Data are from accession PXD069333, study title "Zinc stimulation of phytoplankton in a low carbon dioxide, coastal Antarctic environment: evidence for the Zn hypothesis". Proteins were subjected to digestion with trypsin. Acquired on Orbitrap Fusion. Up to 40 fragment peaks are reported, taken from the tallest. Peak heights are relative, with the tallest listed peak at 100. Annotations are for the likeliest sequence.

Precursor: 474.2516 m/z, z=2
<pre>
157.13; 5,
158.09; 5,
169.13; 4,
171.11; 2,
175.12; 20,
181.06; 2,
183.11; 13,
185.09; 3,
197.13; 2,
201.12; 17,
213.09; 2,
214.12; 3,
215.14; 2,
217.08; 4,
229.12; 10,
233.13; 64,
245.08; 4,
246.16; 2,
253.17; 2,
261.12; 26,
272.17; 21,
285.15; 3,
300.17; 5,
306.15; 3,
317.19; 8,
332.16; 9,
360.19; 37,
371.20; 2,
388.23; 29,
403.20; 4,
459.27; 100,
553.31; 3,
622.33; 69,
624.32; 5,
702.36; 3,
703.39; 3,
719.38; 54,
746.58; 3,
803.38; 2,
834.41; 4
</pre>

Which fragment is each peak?
459.27 -> y5; 622.33 -> y6; 233.13 -> int. PY-28; 719.38 -> y7; 360.19 -> y7(2+); 388.23 -> y4; 261.12 -> int. PY; 175.12 -> y1; 201.12 -> a2; 229.12 -> b2; 332.16 -> int. PYA; 317.19 -> y3; 300.17 -> y3-17; 158.09 -> y1-17; 403.20 -> int. PYAA; 834.41 -> y8; 214.12 -> int. AAA; 185.09 -> int. DP-28; 285.15 -> int. AAAA; 306.15 -> int. YAA; 246.16 -> y2; 371.20 -> y4-17; 213.09 -> int. DP

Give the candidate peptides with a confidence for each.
{"LDPYAAAAR": "99%"}

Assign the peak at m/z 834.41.
The ion at m/z 834.41 is y8, corresponding to the last 8 residues (DPYAAAAR), charge 1+.